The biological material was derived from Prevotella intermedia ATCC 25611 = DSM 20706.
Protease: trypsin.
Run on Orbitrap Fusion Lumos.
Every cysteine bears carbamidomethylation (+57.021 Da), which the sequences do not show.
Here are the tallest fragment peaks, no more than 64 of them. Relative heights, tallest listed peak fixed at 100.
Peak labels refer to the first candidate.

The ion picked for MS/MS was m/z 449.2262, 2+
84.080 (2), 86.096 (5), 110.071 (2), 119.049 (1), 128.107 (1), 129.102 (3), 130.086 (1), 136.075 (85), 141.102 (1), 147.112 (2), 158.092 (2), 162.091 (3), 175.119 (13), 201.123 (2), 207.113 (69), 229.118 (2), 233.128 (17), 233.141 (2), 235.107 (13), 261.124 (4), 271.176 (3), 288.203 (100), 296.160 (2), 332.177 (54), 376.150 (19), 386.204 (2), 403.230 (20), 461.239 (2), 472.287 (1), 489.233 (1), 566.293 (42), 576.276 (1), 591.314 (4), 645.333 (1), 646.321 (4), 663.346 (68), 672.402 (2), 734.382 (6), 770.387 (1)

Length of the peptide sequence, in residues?
It contains 7 residues.

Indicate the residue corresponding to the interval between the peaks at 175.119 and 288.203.
With a residue mass of 113.084, leucine or isoleucine (L/I) matches the gap of 113.084.

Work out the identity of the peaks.
m/z 86.10: imm(L/I)
m/z 136.08: imm(Y)
m/z 158.09: y1-NH3
m/z 175.12: y1
m/z 201.12: int. DI-CO
m/z 207.11: a2
m/z 229.12: int. DI
m/z 233.13: int. PY-CO
m/z 235.11: b2
m/z 261.12: int. PY
m/z 271.18: y2-NH3
m/z 288.20: y2
m/z 332.18: y5^2+
m/z 376.15: int. PYD
m/z 386.20: y3-NH3
m/z 403.23: y3
m/z 489.23: int. PYDI
m/z 566.29: y4
m/z 645.33: y5-H2O
m/z 646.32: y5-NH3
m/z 663.35: y5
m/z 734.38: y6

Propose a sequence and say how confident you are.
YAPYDIR
Certainty: 99%